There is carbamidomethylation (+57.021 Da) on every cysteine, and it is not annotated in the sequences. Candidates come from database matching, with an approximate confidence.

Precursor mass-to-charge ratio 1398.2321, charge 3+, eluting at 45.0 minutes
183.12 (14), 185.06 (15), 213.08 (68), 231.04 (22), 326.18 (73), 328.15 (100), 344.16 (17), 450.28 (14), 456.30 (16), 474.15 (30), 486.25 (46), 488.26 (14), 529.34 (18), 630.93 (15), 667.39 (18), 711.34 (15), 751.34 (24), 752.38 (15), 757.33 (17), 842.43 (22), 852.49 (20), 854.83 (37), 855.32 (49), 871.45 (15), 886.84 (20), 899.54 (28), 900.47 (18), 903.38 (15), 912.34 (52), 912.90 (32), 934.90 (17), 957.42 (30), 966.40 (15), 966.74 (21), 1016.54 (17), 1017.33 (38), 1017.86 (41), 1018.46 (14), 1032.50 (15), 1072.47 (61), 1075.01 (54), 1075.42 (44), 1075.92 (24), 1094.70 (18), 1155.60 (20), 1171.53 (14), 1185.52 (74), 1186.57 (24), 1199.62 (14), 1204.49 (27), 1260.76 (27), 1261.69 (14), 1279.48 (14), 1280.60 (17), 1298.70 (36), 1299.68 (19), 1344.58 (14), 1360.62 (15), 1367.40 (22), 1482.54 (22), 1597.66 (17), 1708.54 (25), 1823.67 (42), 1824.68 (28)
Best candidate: FVHDDDLDDIINDEDLCPLDPEDYDGDRDTDGCPDP - fairly confident
Modifications: only the fixed ones | Theoretical neutral mass: 4191.6593 Da | Precursor mass error: +3.6 ppm | Bond coverage: 13 of 35 | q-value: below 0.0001 | Species: Nitrosopumilus maritimus
Ions assigned:
183.12 14 ?
185.06 15 ?
213.08 68 y2-H2O
231.04 22 y2
326.18 73 ?
328.15 100 y3
344.16 17 ?
450.28 14 ?
456.30 16 ?
474.15 30 ?
486.25 46 ?
488.26 14 y4
529.34 18 ?
630.93 15 ?
667.39 18 ?
711.34 15 b6-H2O
751.34 24 ?
752.38 15 ?
757.33 17 ?
842.43 22 b7
852.49 20 ?
854.83 37 ?
855.32 49 ?
871.45 15 ?
886.84 20 b15 2+
899.54 28 ?
900.47 18 ?
903.38 15 ?
912.34 52 y16 2+
912.90 32 ?
934.90 17 ?
957.42 30 b8
966.40 15 ?
966.74 21 ?
1016.54 17 ?
1017.33 38 ?
1017.86 41 ?
1018.46 14 ?
1032.50 15 y9
1072.47 61 b9
1075.01 54 y19 2+
1075.42 44 ?
1075.92 24 ?
1094.70 18 ?
1155.60 20 ?
1171.53 14 ?
1185.52 74 b10 or b20 2+
1186.57 24 ?
1199.62 14 ?
1204.49 27 y11
1260.76 27 ?
1261.69 14 ?
1279.48 14 ?
1280.60 17 b11-H2O
1298.70 36 b22 2+ or b11
1299.68 19 ?
1344.58 14 ?
1360.62 15 ?
1367.40 22 ?
1482.54 22 y13
1597.66 17 y14
1708.54 25 y15-H2O or b29-NH3 2+
1823.67 42 y16
1824.68 28 ?

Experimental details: The sample under study is from Nitrosopumilus maritimus SCM1. The sample: strain: SCM1; material: whole cells; medium: trace metal clean medium with 1 mM ammonia. Digested with trypsin. Instrument used: Orbitrap Fusion. The fragment scans are low resolution (about ±0.5 m/z).